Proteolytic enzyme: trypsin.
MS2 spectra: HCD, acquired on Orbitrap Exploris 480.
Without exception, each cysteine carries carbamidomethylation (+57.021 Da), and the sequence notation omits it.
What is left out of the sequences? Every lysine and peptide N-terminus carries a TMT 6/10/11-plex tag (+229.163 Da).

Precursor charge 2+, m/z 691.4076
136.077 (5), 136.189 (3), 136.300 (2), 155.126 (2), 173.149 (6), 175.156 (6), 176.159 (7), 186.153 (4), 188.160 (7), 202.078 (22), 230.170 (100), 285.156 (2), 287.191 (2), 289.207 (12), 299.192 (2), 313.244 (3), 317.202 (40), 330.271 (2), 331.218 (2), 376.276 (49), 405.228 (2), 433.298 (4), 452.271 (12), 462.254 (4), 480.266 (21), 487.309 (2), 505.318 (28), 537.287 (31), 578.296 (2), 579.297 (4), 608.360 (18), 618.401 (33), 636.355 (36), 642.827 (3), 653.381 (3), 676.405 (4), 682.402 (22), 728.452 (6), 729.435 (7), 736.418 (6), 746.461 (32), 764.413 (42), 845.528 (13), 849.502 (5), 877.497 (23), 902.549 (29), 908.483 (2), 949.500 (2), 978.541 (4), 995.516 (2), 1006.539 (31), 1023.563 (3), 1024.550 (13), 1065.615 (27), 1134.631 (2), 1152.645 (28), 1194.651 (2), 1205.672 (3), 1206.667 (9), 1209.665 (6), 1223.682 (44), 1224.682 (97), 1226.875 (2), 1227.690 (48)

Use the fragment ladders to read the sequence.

The uncharged mass of the precursor at m/z 691.4076 (2+) is 1380.801 Da.

y ladder, read from the C-terminal end, beginning with water plus a proton (19.018):
y1 376.276: +357.258 = K(+229.16)
y2 505.318: +129.042 = E
y3 618.401: +113.083 = L/I
y4 746.461: +128.060 = Q
y5 845.528: +99.067 = V
y6 902.549: +57.021 = G
y7 1065.615: +163.066 = Y
From the final y ion to the whole peptide (MH+): 316.19 = S with the terminal +229.16

The b ions, taken from the N-terminus, build up from a proton (1.007):
b1 317.202: +316.195 = S with the terminal +229.16
b2 480.266: +163.064 = Y
b3 537.287: +57.021 = G
b4 636.355: +99.068 = V
b5 764.413: +128.058 = Q
b6 877.497: +113.084 = L/I
b7 1006.539: +129.042 = E
Subtracting water and the last b ion from MH+: 357.26 = K(+229.16)

Peptide match SYGVQLEK; calc. mass 1380.802 Da. Telling L from I takes more than these masses.

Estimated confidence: near certain, 99%
What each peak is:
376.276,y1 +K
505.318,y2 +E
618.401,y3 +L
746.461,y4 +Q
845.528,y5 +V
902.549,y6 +G
1065.615,y7 +Y
317.202,b1 +S
480.266,b2 +Y
537.287,b3 +G
636.355,b4 +V
764.413,b5 +Q
877.497,b6 +L
1006.539,b7 +E
487.309,y2-H2O
728.452,y4-H2O
729.435,y4-NH3
462.254,b2-H2O
289.207,a1
452.271,a2
608.360,a4
736.418,a5
849.502,a6
978.541,a7
682.402,precursor-H2O++
285.156,internal-GVQ
136.077,imm Y
230.170,tag ion